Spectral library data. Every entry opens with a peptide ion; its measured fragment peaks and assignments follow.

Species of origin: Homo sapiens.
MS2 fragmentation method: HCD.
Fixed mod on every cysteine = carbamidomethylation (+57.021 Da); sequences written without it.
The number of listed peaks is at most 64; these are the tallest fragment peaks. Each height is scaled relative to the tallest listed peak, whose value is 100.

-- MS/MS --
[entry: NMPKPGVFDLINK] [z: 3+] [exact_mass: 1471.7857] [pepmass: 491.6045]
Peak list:
110.949  4
110.956  3
120.081  33 "immonium F"
125.072  8
129.103  99 "y1-H2O"
130.086  3 "y1-NH3"
147.113  6 "y1"
153.066  26
159.059  14
170.093  100
171.112  6
181.097  2
184.045  3
192.036  3
199.108  3
201.070  3
201.125  4
209.091  4
218.096  39 "a2"
226.156  45
244.130  3 "y2-NH3"
246.089  3 "b2"
254.150  7 "int PGV"
261.111  4
261.156  23 "y2"
263.104  4
275.463  3
310.177  4
357.108  4
374.240  5 "y3"
376.187  4 "int FDL"
384.720  4
487.325  27 "y4"
498.242  5
501.785  8 "y9^2"
602.355  24 "y5"
749.420  8 "y6"
869.430  8
1002.565  70 "y9"
1004.579  8
1503.413  5
Confidence: very strong, 99%

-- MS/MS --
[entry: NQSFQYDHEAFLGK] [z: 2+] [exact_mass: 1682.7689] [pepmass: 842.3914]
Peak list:
110.072  11 "immonium H"
120.081  38 "immonium F"
129.103  32 "y1-H2O"
130.087  15 "y1-NH3"
132.077  49
147.113  18 "y1"
186.124  16 "y2-H2O"
204.135  82 "y2"
207.113  12
209.057  15
226.083  56 "b2-NH3"
234.146  26
243.110  100 "b2"
295.104  15
312.131  39 "b3-H2O"
313.112  12 "b3-NH3"
317.219  38 "y3"
330.142  27 "b3"
442.174  11
459.201  18 "b4-H2O"
464.288  24 "y4"
535.326  23 "y5"
567.325  16
619.828  15
663.334  20
664.367  19 "y6"
721.343  39 "y12^2"
763.309  12
769.858  11
776.405  13
776.859  14 "y13-NH3^2"
781.390  16
781.904  13
783.402  43
790.369  12
790.867  13
801.426  33 "y7"
824.880  19
825.378  29
833.884  35 "precursor-NH3^2"
838.920  50
891.365  15
895.940  24
907.372  18
916.457  31 "y8"
942.445  10
950.950  17
960.468  12
978.398  15
994.520  13
994.980  11
995.496  12
1079.519  50 "y9"
1125.462  12
1149.461  12 "b9"
1190.553  27 "y10-NH3"
1207.583  30 "y10"
1220.507  23 "b10"
1221.496  15
1238.551  11
1354.651  36 "y11"
1367.572  22 "b11"
1441.680  62 "y12"
1480.662  20 "b12"
Confidence: very strong, 99%